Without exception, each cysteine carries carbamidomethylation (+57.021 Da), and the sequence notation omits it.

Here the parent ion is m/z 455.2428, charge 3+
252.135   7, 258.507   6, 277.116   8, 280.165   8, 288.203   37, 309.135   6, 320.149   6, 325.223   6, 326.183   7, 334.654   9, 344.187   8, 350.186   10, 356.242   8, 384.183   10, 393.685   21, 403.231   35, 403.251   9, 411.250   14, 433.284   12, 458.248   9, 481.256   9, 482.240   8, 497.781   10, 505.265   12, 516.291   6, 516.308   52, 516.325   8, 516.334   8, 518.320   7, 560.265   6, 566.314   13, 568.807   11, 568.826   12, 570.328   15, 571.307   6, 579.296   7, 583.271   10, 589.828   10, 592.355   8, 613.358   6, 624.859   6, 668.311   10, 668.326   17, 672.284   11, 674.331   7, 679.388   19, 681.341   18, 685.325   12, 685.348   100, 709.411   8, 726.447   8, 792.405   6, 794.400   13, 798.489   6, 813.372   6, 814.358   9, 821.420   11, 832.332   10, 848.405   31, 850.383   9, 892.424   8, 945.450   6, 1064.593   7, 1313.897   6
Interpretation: WRLNDYLDLR (0.99)
Molecular formula: C62H94N18O17
Theoretical neutral mass: 1362.7044 Da
Intensity explained: 40%
Cleavages seen: 5 of 9
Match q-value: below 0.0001
Matched peaks:
y2 288.203
y3 403.231
b7++ 481.256
int YLDL 505.265
y4 516.308
b5-NH3 668.311
y5 679.388
b5 685.348
y6 794.400
b6 848.405

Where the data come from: Sample: Chryseobacterium nematophagum. Recorded for this sample: material: culture supernatant (secreted proteins); genotype: wild type; time: overnight culture; extract: TCA precipitation. Enzyme: trypsin. The data come from timsTOF HT.